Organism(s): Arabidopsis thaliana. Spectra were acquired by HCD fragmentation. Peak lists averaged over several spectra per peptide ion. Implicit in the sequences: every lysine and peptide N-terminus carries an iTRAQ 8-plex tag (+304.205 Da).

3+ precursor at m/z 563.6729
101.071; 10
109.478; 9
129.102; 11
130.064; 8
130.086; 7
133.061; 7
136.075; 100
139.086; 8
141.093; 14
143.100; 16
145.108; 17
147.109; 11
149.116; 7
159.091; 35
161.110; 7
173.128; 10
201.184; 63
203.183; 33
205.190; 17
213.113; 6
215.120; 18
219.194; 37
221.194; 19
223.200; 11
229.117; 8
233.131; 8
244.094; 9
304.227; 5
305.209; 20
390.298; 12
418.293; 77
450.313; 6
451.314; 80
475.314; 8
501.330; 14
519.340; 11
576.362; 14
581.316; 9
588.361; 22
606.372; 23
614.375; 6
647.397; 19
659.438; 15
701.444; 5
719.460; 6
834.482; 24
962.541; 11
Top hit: LTSLDQYIK 99%
PTMs: only the fixed ones
Molecular formula: C63[13C]14H129N17[15N]2O22
Theoretical neutral mass: 1687.9970 Da
Bond coverage: 7 of 8
Organism: Arabidopsis thaliana
Stretches of unproven order: Y7-I8
Peak assignments: {"451.314": "y1", "418.293": "b1", "519.340": "b2", "606.372": "b3", "719.460": "b4", "834.482": "b5", "962.541": "b6", "501.330": "b2-H2O", "588.361": "b3-H2O", "701.444": "b4-H2O", "390.298": "a1", "229.117": "int(LD)", "244.094": "int(DQ)", "101.071": "Imm-Q", "136.075": "Imm-Y", "305.209": "whole tag"}